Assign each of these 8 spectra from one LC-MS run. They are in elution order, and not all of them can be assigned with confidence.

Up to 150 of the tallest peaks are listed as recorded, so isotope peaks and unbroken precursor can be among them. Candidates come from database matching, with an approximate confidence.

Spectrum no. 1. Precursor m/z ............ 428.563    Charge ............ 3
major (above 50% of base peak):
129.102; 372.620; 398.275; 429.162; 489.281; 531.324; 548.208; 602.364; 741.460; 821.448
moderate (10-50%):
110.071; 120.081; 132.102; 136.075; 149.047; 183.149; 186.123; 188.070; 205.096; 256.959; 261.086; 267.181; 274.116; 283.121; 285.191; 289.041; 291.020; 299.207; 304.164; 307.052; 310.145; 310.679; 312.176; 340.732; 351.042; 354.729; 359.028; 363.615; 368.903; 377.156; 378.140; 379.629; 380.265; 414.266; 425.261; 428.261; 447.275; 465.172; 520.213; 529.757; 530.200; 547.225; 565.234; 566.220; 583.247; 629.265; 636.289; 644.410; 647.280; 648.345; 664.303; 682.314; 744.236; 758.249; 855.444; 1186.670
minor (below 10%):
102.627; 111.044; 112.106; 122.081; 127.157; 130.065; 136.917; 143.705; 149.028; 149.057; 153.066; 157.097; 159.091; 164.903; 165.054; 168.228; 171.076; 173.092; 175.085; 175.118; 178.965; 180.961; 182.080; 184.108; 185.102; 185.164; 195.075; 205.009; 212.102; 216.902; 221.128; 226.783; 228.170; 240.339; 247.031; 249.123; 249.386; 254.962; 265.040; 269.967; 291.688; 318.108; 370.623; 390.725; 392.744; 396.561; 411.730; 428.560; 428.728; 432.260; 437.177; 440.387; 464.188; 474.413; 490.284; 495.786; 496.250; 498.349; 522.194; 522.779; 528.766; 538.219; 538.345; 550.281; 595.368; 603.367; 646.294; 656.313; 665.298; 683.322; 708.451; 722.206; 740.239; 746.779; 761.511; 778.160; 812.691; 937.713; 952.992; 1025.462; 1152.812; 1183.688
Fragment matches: y4 = 489.281, int VIGK = 398.275, y5 = 602.364, y2 = 304.164, int IGK = 299.207, b5-18 = 565.234, b5 = 583.247, int GKV = 285.191, b6-18 = 664.303, y1 = 205.096, b3-17 = 378.140, b5-17 = 566.220, b6 = 682.314, b5-18^2+ = 283.121, imm H = 110.071, b3-18 = 377.156, b4-17 = 465.172, y5 13C = 603.367, y3 = 432.260, b4-18 = 464.188, imm W = 159.091, p^3+ = 428.560, y4 13C = 490.284, b6 13C = 683.322
Possible peptides:
1) QEHSTVIGKVW: 0.99

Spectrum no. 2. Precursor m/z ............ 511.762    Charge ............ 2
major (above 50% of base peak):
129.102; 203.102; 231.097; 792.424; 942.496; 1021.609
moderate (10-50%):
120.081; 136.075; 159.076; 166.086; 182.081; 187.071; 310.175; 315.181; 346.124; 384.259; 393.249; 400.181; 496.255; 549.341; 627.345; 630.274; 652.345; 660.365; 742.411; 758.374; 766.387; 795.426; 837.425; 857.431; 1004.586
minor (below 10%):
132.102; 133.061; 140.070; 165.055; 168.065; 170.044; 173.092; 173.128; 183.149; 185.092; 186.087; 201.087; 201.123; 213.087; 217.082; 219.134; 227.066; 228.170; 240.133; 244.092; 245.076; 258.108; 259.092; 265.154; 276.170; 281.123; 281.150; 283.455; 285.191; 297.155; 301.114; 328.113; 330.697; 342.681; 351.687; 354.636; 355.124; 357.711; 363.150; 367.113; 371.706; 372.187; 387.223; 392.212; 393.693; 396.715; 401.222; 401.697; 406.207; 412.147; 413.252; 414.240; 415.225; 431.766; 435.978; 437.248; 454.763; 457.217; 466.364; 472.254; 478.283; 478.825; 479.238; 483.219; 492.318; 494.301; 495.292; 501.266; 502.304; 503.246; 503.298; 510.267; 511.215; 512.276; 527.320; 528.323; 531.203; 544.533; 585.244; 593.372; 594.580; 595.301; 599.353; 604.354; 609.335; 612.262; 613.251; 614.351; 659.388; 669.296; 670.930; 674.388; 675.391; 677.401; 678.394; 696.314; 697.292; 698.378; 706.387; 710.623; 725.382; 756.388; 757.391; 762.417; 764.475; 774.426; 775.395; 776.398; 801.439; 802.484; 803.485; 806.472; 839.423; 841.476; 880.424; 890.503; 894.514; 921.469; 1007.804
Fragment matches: y7 = 792.424, a2 = 203.102, b2 = 231.097, y1 = 166.086, y5 = 549.341, y3 = 393.249, b8 = 857.431, imm F = 120.081, b3 = 346.124, int DQGV = 400.181, y6-17 = 660.365, int GVKV = 384.259, b6 = 630.274, b7 = 758.374, b6-18 = 612.262, y6 = 677.401, y2 = 265.154, b8-18 = 839.423, int DQG = 301.114, y8 = 921.469, int GVK = 285.191, y7-17 = 775.395, b6-17 = 613.251, b2-18 = 213.087, b3-18 = 328.113, y4 = 492.318, b5 = 531.203, p-17^2+ = 503.246, y7^2+ = 396.715, int QGVK = 413.252, y7-17 13C = 776.398
Possible peptides:
1) TEDQGVKVF: 0.99
Likely co-fragmented peptide: GEANGVWKY/2 at m/z 512.25, with y1 = 182.081, b2 = 187.071, b3 = 258.108, y2 = 310.175, y3 = 496.255, y5 = 652.345, y6 = 766.387, y7 = 837.425

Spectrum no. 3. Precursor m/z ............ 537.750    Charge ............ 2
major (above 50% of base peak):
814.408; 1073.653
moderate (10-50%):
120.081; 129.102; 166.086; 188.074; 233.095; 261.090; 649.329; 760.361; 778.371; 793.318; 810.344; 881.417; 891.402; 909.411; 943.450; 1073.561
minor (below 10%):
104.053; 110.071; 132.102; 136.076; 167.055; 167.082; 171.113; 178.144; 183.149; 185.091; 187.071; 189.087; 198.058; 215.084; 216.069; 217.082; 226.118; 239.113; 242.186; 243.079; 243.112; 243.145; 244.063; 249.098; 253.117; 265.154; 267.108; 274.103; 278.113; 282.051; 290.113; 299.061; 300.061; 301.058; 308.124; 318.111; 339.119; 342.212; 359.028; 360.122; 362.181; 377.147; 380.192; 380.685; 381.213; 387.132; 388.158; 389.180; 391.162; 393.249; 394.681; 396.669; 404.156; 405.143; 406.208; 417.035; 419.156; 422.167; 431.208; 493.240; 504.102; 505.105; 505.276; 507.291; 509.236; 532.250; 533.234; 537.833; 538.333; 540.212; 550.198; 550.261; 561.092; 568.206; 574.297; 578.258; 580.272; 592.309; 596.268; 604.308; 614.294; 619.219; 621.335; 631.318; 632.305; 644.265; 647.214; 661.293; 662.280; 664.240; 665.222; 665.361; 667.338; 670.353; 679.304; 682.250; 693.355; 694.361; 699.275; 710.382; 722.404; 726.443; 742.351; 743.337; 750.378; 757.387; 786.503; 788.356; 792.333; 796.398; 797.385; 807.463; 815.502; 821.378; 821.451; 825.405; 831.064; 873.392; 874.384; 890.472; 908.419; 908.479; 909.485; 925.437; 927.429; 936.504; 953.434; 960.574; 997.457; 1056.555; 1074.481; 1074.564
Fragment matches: y7 = 814.408, a2 = 233.095, b2 = 261.090, b8 = 909.411, y8 = 943.450, y1 = 166.086, b7 = 810.344, a8 = 881.417, b7-17 = 793.318, b8-18 = 891.402, imm F = 120.081, imm M = 104.053, y8-18 = 925.437, int NK = 243.145, y5 = 670.353, y7-17 = 797.385, b3 = 318.111, y3 = 393.249, int GSYN = 422.167, y6 = 757.387, b6 = 682.250, y4 = 507.291, int YNKV = 505.276, y2 = 265.154, b4 = 405.143, int YNK = 406.208, y7-18 = 796.398, imm Y = 136.076, int NKV = 342.212, int YN = 278.113, a3 = 290.113, b5-18 = 550.198, a4 = 377.147, b6-17 = 665.222, b7-18^2+ = 396.669, b4-18 = 387.132, int SYNK = 493.240, b2-18 = 243.079, b6-18 = 664.240, a5 = 540.212, b5 = 568.206, int GSY = 308.124, b7-18 = 792.333, int EG = 187.071, int EGS = 274.103
Possible peptides:
1) MEGSYNKVF: 0.99

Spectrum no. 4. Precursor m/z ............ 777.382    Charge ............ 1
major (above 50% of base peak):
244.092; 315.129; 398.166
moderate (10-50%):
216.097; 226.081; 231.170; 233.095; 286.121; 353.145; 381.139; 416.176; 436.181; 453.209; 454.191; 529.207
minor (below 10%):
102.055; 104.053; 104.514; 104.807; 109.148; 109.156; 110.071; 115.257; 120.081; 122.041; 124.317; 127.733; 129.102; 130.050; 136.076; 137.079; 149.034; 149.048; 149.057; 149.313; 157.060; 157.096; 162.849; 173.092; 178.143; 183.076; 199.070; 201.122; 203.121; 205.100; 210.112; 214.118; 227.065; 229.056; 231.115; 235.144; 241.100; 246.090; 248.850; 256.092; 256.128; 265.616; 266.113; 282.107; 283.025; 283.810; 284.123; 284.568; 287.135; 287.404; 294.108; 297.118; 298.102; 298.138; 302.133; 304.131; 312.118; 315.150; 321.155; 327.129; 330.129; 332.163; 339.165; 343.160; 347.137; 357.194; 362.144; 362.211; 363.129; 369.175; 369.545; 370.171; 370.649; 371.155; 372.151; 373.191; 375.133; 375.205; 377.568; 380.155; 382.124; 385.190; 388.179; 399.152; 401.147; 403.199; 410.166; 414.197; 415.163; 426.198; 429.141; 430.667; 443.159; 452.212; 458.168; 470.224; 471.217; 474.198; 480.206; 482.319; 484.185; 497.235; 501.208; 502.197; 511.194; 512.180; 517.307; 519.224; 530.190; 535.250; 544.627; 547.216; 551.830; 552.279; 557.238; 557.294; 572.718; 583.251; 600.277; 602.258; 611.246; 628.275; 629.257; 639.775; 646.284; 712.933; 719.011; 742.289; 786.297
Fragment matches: b4-18 = 398.166, b2 = 244.092, b3 = 315.129, b4 = 416.176, b5-18 = 529.207, int TM = 233.095, int ATM-18 = 286.121, a2 = 216.097, y2 = 231.170, int MV = 231.115, int MV-28 = 203.121, b4-17 = 399.152, int EAT-18 = 284.123, int TM-28 = 205.100, int TMV = 332.163, b6-18 = 628.275, b5 = 547.216, b5-17 = 530.190, int ATMV = 403.199, int AT = 173.092, int ATM = 304.131, int EAT = 302.133, imm M = 104.053, b6-17 = 629.257, b6 = 646.284, a4 = 388.179, a3 = 287.135, y3 = 362.211, a5 = 519.224, imm E = 102.055
Possible peptides:
1) NEATMVL: 0.85
2) another sequence or form: 0.15

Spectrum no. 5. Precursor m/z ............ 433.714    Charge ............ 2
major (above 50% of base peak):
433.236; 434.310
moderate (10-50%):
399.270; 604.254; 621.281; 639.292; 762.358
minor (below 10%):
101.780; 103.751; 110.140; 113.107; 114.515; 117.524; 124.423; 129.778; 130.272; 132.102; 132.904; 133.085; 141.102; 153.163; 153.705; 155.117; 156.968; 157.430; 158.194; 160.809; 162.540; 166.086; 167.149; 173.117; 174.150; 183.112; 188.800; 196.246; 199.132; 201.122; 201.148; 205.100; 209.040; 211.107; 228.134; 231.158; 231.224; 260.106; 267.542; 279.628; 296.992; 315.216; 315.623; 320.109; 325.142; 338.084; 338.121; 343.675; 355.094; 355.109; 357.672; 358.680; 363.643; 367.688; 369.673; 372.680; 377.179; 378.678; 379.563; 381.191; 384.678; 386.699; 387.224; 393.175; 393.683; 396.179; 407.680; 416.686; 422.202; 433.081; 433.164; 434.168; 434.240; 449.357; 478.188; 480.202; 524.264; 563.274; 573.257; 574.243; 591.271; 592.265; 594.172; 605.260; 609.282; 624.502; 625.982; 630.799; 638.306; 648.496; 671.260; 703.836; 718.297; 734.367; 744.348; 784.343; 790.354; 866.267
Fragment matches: none
Possible peptides: no reliable match

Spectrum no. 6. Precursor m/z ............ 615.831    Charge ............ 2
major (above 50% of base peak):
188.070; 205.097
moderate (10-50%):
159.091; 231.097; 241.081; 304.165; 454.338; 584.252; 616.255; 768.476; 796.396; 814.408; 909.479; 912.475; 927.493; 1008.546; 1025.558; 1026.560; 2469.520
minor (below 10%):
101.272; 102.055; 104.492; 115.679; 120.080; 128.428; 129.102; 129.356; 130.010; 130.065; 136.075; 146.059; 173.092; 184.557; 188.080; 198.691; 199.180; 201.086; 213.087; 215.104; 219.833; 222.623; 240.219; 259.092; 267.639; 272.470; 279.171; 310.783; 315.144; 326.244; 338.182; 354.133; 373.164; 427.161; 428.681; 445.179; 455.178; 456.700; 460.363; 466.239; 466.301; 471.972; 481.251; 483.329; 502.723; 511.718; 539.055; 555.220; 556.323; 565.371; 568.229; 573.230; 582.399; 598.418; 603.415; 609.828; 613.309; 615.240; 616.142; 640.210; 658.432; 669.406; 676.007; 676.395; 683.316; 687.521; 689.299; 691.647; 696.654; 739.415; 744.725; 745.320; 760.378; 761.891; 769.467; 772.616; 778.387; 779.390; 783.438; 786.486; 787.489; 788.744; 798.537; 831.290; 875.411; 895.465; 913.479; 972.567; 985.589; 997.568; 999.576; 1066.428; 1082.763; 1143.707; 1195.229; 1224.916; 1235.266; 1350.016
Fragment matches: y1 = 205.097, y2 = 304.165, b7 = 927.493, b8 = 1026.560, b6-18 = 796.396, b6 = 814.408, b7-18 = 909.479, imm W = 159.091, b8-18 = 1008.546, int KLIV = 454.338, b2-18 = 241.081, a2 = 231.097, int WQ = 315.144, y7 = 972.567, b2 = 259.092, y6 = 786.486, y5 = 658.432, b5-18 = 683.316, b4-18 = 555.220, int LIV = 326.244, int WQKL = 556.323, int QKLI = 483.329, b3-18 = 427.161, b4 = 573.230, y6 13C = 787.489, a1 = 102.055
Possible peptides:
1) EEWQKLIVW: 0.99

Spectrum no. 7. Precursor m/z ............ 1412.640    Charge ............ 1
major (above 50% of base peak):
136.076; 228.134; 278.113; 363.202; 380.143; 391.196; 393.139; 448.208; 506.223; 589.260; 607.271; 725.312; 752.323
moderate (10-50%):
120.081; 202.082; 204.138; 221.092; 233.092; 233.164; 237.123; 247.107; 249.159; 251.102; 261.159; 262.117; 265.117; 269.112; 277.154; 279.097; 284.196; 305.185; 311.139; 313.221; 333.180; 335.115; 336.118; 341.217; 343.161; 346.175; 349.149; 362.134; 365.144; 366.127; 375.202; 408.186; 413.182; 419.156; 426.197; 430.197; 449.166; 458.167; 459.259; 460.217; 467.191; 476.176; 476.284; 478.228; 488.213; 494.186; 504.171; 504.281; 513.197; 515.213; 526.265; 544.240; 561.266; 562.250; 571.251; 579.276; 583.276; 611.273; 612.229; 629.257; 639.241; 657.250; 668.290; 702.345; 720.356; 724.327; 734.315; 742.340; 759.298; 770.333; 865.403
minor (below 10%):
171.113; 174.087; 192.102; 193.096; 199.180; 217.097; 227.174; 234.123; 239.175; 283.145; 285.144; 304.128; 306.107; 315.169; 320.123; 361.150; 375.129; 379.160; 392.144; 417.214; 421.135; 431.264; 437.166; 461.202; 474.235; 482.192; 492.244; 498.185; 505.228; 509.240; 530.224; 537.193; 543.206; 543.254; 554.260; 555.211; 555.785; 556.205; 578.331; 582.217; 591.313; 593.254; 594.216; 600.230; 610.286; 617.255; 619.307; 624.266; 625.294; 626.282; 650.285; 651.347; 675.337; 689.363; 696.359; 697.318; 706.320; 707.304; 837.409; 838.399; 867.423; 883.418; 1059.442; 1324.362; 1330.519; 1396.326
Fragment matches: imm Y = 136.076, b7-18 = 752.323, b3 = 380.143, a7 = 742.340, b7 = 770.333, y2-18 = 251.102, b6-18 = 639.241, b2 = 265.117, b6 = 657.250, imm F = 120.081, b8-18 = 865.403, y2 = 269.112, y3-18 = 365.144, a6 = 629.257, a4 = 515.213, a2 = 237.123, b4 = 543.206, y4 = 530.224, b8 = 883.418, b5 = 600.230
Possible peptides:
1) YTDYGGLIFNSY: 0.99

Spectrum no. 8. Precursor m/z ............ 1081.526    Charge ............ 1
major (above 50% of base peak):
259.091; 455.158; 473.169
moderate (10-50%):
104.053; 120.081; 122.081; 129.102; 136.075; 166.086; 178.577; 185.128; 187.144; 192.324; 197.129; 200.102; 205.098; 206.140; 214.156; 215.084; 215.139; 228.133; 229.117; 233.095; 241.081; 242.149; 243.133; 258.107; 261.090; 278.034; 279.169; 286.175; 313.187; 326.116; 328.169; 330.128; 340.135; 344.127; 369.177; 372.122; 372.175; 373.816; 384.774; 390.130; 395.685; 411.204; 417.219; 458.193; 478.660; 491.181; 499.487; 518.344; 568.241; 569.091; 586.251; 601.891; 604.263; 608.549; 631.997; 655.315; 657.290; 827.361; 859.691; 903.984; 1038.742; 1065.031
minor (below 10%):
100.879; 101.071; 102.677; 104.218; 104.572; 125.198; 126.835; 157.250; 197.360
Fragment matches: b4-18 = 473.169, b2 = 259.091, b3 = 390.130, imm F = 120.081, int LAQ = 313.187, b6-18 = 657.290, b4 = 491.181, y1 = 166.086, b5-18 = 586.251, int TLA = 286.175, b5 = 604.263, y2 = 279.169, imm M = 104.053, imm Q = 101.071
Possible peptides:
1) EEMTLAQLF: 0.99

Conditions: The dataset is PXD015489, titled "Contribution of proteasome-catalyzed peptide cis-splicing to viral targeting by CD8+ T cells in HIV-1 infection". The biological source of the sample is Homo sapiens. Experimental condition: strain: C8166; material: T cell line cells; treatment: HIV-1 IIIB infection; extract: HLA class I-bound peptides (W6/32 immunoprecipitation). The peptides went into the measurement without being digested by a protease. Acquired on Orbitrap Fusion Lumos.